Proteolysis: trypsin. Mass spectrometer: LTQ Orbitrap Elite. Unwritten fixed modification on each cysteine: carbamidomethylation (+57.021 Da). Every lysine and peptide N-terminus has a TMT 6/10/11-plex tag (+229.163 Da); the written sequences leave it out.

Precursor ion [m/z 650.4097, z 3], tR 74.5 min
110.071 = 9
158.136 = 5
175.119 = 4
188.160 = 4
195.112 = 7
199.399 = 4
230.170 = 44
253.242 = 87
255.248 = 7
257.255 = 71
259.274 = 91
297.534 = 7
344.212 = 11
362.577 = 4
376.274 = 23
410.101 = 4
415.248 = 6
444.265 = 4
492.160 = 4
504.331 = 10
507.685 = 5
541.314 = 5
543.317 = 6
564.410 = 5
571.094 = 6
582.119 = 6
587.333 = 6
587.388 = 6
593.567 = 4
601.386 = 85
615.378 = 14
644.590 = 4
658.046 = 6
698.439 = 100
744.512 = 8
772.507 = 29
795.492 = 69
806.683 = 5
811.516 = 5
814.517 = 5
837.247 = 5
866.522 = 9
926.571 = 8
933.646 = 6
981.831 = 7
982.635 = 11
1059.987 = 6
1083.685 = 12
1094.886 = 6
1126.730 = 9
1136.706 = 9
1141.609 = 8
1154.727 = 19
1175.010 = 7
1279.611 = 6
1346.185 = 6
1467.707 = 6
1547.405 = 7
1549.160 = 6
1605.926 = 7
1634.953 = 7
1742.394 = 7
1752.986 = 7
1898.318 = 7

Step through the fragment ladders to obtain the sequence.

The precursor's neutral mass is 1948.207 Da, given m/z 650.4097 and charge 3+.

y-ion series, C-terminus onward, starting at 19.018 (water plus a proton):
y1 376.274: +357.256 = K(+229.16)
y2 504.331: +128.057 = Q
y3 601.386: +97.055 = P
y4 698.439: +97.053 = P
y5 795.492: +97.053 = P
y6 866.522: +71.030 = A
Last y -> MH+ (whole peptide): 1082.69 = residues left unassigned

Series: b; read from: N-terminus; start: a proton (1.007):
b1 344.212: +343.205 = N with the terminal +229.16
b2 415.248: +71.036 = A
b3 772.507: +357.259 = K(+229.16)
b5 982.635: +210.128 = perhaps L/I + P (order unknown)
b6 1083.685: +101.050 = T
b7 1154.727: +71.042 = A

Result: NAK[210.128 Da]TAPPPQK, incomplete where a mass is shown.

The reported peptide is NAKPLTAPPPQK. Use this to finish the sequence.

Gap 210.128 -> PL (210.137)
Calculated mass 1948.208 Da; observed 1948.207 Da.

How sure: 0.99
Explained peaks:
int PP 195.11
cleaved tag 230.17
b1 344.21
y1 376.27
b2 415.25
y2 504.33
y3 601.39
y4 698.44
a3 744.51
b3 772.51
y5 795.49
y6 866.52
b5 982.64
b6 1083.69
a7 1126.73
b7-H2O 1136.71
b7 1154.73